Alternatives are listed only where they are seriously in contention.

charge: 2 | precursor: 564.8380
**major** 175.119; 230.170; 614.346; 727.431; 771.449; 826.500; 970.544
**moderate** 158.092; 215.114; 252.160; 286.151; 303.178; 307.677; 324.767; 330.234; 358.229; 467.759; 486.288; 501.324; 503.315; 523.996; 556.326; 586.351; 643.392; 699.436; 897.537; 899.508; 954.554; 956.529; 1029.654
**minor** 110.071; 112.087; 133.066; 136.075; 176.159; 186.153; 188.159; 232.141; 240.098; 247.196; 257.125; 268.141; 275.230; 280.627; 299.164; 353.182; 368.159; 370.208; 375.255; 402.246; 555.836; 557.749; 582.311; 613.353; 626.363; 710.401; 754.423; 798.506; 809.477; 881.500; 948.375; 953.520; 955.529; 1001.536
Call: (tmt)-QQQLVAGR
How sure: 99%
Modifications: a TMT 6/10/11-plex tag on the N-terminus
Calculated mass: 1127.6614 Da
Error: +0.0 ppm
Cleavages seen: 7 of 7
Source protein: Endothelin-1 (EDN1, P13206)
Protein's organism: Canis lupus
Neutral mass: 1127.661 Da
Residues the ladder does not order: none
Annotated peaks:
  727.431 b4
  614.346 b3
  230.170 whole tag
  771.449 y7
  826.500 b5
  175.119 y1
  556.326 parent-NH3++
  358.229 b1
  486.288 b2
  158.092 y1-NH3
  897.537 b6
  286.151 y3-NH3
  215.114 y2-NH3
  643.392 y6
  303.178 y3
  330.234 a1
  954.554 b7
  586.351 a3
  699.436 a4
  112.087 immonium R-NH3
  402.246 y4
  798.506 a5
  710.401 b4-NH3
  626.363 y6-NH3
  555.836 parent-H2O++
  257.125 QQ internal
  232.141 y2
  754.423 y7-NH3
  370.208 QQL internal
  809.477 b5-NH3

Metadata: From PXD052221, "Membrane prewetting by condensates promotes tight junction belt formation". The sample comes from Canis lupus familiaris. Recorded for this sample: strain: MDCK-II. The proteins underwent trypsin digestion. Acquired on Orbitrap Fusion Lumos.